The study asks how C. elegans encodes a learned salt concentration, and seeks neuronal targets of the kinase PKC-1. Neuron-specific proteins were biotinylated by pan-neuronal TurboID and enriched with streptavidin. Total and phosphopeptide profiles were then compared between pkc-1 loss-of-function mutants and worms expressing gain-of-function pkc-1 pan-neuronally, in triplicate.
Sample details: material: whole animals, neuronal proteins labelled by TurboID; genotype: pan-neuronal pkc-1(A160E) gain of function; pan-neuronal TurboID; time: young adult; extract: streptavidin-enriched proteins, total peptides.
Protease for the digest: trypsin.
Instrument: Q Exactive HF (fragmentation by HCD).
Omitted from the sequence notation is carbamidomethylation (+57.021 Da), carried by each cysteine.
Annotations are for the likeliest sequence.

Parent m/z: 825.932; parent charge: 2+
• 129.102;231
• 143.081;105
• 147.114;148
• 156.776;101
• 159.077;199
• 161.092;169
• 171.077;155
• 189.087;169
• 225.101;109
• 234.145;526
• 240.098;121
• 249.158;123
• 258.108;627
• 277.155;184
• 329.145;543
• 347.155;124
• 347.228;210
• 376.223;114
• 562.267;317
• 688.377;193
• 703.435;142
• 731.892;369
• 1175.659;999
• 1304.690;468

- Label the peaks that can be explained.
  - 1175.66: y11
- 258.11: b3-H2O
- 329.15: b4-H2O
- 234.15: y2
- 1304.69: y12
- 731.89: y14++
- 129.10: y1-H2O
- 347.23: y3
- 159.08: int(SA)
- 688.38: y13++
- 189.09: b2
- 161.09: a2
- 171.08: b2-H2O
- 147.11: y1
- 703.44: y6
- 347.16: b4

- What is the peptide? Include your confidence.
  STSAEGSTNLKEVLSK [0.99]

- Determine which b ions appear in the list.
  b2 and b4.

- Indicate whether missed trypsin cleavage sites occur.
  1; cleavage was missed after K11.

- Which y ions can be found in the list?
  y1, y2, y3, y6, y11, y12, y13 and y14.